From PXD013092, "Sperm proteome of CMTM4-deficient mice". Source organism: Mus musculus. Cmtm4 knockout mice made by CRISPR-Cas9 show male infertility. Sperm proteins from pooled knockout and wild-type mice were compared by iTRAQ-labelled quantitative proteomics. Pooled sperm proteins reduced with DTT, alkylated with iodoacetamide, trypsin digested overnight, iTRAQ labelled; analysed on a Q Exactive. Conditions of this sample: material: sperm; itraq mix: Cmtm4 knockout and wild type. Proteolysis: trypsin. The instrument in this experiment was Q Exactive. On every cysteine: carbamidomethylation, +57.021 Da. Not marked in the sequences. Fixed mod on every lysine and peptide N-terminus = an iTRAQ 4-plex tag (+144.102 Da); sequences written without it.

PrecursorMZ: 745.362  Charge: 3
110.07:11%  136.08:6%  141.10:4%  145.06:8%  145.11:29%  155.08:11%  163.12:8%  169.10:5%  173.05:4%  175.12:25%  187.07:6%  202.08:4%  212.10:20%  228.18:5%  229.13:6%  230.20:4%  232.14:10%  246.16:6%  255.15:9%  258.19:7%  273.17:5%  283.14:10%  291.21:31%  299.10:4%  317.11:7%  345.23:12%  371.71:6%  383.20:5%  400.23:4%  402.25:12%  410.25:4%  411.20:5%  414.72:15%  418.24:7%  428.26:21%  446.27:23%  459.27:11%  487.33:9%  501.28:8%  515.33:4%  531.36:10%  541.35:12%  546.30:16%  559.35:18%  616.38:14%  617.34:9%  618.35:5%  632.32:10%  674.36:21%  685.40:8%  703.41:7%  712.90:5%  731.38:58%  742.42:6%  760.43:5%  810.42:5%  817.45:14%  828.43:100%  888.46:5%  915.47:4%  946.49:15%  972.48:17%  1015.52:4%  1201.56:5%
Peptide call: LSTLGSGGESGGDGSPGGAGATAAR (very high)
Molecular formula: C86[13C]3H148N29[15N]O37
Calculated mass: 2233.0693 Da
Share of listed intensity explained: 76%
Residues whose order the peaks leave open: G11-D13, G20-A21, T22-A23
Peaks accounted for: 175.12 [y(1) +R] | 246.16 [y(2) +A] | 418.24 [y(4) +TA] | 546.30 [y(6) +GA] | 617.34 [y(7) +A] | 674.36 [y(8) +G] | 731.38 [y(9) +G] | 828.43 [y(10) +P] | 414.72 [y(10)^2] | 915.47 [y(11) +S] | 972.48 [y(12) +G] | 1201.56 [y(15) +GGD] | 258.19 [b(1) +L] | 345.23 [b(2) +S] | 446.27 [b(3) +T] | 559.35 [b(4) +L] | 616.38 [b(5) +G] | 703.41 [b(6) +S] | 760.43 [b(7) +G] | 817.45 [b(8) +G] | 946.49 [b(9) +E] | 229.13 [y(2)-17] | 400.23 [y(4)-18] | 810.42 [y(10)-18] | 428.26 [b(3)-18] | 541.35 [b(4)-18] | 685.40 [b(6)-18] | 742.42 [b(7)-18] | 1015.52 [b(10)-18] | 230.20 [a(1)] | 531.36 [a(4)] | 145.06 [GS internal] | 155.08 [PG internal] | 173.05 [GD internal] | 187.07 [GE internal] | 202.08 [GSG internal] | 212.10 [PGG internal] | 283.14 [PGGA internal] | 317.11 [SGGD internal] | 411.20 [PGGAGA internal] | 145.11 [whole tag]